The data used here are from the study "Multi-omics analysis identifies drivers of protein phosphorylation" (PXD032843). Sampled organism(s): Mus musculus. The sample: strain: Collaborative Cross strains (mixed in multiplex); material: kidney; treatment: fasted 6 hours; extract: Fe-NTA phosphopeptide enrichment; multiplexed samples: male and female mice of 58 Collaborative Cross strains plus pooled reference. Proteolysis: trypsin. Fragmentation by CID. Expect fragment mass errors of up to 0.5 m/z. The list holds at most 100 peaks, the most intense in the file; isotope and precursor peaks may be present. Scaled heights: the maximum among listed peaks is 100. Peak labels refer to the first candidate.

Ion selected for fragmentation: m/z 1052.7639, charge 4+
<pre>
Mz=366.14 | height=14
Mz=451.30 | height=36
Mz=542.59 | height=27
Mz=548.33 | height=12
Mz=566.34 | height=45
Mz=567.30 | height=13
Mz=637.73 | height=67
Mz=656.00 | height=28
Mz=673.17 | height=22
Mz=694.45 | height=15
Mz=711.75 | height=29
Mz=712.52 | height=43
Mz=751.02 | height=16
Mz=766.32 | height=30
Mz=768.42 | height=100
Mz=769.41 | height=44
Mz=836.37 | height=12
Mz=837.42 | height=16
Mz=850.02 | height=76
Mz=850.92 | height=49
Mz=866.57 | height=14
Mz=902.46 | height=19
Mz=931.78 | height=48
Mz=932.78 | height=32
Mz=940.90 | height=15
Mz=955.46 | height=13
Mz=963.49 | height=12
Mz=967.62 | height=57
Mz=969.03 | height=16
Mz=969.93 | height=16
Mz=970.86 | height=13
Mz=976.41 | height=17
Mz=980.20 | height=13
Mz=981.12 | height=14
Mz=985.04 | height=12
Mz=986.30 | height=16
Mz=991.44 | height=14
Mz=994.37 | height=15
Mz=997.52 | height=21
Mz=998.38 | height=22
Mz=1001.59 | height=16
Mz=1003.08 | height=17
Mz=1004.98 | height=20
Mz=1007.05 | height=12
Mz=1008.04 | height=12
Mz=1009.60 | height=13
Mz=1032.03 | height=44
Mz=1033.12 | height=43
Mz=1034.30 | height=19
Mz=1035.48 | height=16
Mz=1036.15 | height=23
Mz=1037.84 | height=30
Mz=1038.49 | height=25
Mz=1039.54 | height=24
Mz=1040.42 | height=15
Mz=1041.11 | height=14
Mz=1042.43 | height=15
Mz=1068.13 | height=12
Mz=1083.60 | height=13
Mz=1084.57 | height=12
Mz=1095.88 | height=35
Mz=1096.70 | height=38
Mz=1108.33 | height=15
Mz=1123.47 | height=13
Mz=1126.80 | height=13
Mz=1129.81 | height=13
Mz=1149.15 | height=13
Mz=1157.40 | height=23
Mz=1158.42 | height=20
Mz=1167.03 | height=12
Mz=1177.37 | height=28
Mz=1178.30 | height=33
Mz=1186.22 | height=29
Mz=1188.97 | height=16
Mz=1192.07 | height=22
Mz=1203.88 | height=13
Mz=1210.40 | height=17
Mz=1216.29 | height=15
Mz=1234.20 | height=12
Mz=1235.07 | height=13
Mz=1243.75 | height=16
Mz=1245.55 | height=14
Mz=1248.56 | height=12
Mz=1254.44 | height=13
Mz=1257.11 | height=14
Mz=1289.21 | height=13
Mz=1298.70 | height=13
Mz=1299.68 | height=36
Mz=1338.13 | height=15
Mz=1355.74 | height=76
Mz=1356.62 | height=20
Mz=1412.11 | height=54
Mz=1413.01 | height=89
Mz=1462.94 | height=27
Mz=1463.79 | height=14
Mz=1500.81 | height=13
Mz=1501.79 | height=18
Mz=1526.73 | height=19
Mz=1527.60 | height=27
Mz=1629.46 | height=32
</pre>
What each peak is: 451.30 y1, 548.33 y2-H2O, 566.34 y2, 567.30 y2 M+1, 766.32 y4, 768.42 b10++, 837.42 y5, 850.02 b11++, 931.78 b12++, 997.52 y6, 1083.60 b6, 1095.88 b15++, 1157.40 y7, 1158.42 y7 M+1, 1177.37 b16++, 1234.20 b17++, 1298.70 b18++, 1412.11 b20++
Ranked matches:
  (+304.21)-HPYFYAPELLYYAEQYNEILTQC(+57.02)C(+57.02)AEADK(+304.21) 0.99
Theoretical neutral mass: 4207.0204 Da | Precursor mass error: +1.4 ppm | Source protein: Albumin (Alb, P07724) | Protein positions: 170-198 | Species: Mus musculus | Order not fixed by the main ion series: H1-A6, P7-L10, A13-Q15, T21-Q22, E26-A27